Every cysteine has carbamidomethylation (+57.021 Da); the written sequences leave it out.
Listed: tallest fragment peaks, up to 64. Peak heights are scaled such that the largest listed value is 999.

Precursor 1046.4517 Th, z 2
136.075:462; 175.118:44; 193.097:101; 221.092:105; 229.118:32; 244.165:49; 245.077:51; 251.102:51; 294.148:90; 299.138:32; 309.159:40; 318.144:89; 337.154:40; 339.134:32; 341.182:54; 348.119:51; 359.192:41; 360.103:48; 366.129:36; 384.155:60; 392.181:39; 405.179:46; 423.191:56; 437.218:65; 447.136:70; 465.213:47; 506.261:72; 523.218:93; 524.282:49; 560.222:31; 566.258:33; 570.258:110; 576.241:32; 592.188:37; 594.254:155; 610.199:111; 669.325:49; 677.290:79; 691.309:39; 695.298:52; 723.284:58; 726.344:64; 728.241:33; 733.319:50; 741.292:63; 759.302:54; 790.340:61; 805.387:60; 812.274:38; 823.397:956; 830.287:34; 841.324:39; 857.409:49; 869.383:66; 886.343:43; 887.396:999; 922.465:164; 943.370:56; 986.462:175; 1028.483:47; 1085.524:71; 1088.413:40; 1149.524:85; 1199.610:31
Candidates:
1) GYYSDEDLYVPGYFEM[+15.9949]K (prob. 99%)
Modified residues: oxidation on M16; Monoisotopic mass: 2090.8819 Da; Bond coverage: 11 of 16
Annotation: 294.148 = y2, 423.191 = y3, 570.258 = y4, 733.319 = y5, 790.340 = y6, 887.396 = y7, 986.462 = y8, 1149.524 = y9, 221.092 = b2, 384.155 = b3, 830.287 = b7, 943.370 = b8, 359.192 = y3-CH4SO, 405.179 = y3-H2O, 506.261 = y4-CH4SO, 669.325 = y5-CH4SO, 726.344 = y6-CH4SO, 823.397 = y7-CH4SO, 869.383 = y7-H2O, 922.465 = y8-CH4SO, 1085.524 = y9-CH4SO, 566.258 = y9-H2O(2+), 812.274 = b7-H2O, 1088.413 = b9-H2O, 193.097 = a2, 229.118 = internal DL, 245.077 = internal DE, 251.102 = internal YS, 318.144 = internal PGY, 348.119 = internal YSD-H2O, 360.103 = internal DED, 366.129 = internal YSD, 392.181 = internal DLY, 447.136 = internal SDED, 465.213 = internal PGYF, 594.254 = internal PGYFE, 741.292 = internal PGYFEM[+15.9949], 136.075 = immonium Y

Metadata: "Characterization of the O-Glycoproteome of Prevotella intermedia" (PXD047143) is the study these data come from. The sample originates from Prevotella intermedia ATCC 25611 = DSM 20706. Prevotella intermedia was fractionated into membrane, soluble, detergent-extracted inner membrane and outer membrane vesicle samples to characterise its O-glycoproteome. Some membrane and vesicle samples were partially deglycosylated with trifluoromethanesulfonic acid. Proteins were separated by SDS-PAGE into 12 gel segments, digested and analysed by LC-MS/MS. Experimental condition: strain: ATCC 25611. Peptides were produced with trypsin as the protease. Measured on Orbitrap Fusion Lumos.